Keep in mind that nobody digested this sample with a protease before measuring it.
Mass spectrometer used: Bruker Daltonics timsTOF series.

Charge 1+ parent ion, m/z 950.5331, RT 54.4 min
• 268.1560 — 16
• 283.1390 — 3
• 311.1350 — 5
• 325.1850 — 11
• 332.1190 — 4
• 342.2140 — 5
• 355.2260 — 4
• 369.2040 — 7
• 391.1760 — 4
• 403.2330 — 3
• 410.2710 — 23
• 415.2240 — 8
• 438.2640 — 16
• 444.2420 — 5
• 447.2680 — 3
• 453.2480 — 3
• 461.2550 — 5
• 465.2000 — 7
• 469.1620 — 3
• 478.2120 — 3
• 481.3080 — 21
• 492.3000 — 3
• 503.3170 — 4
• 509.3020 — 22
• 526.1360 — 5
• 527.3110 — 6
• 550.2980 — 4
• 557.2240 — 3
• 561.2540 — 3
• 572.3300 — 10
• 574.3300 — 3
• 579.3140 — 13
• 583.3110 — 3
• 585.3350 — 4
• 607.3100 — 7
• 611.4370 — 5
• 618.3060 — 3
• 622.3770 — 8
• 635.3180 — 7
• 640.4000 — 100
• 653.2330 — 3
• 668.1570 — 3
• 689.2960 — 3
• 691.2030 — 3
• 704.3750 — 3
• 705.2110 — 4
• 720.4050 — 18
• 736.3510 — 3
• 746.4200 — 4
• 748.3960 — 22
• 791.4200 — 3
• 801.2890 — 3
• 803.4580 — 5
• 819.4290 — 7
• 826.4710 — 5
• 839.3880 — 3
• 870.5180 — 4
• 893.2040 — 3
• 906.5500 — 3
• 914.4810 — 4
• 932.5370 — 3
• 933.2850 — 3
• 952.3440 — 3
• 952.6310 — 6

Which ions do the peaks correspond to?
283.1390 a2; 311.1350 b2; 325.1850 PGLG internal; 355.2260 y4-18; 438.2640 PGLGL internal; 465.2000 b4; 509.3020 PGLGLA internal; 607.3100 a6; 635.3180 b6; 640.4000 y7; 720.4050 a7; 748.3960 b7; 803.4580 y8; 819.4290 b8

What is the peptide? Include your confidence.
1. FYPGLGLAL (99%)

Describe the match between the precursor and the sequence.
Calc. m/z 950.5346, error -1.6 ppm.

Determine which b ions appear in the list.
b2, b4, b6, b7 and b8.

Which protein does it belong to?
Mediator of RNA polymerase II transcription subunit 16 (MED16, Q9Y2X0), residues 376 to 384.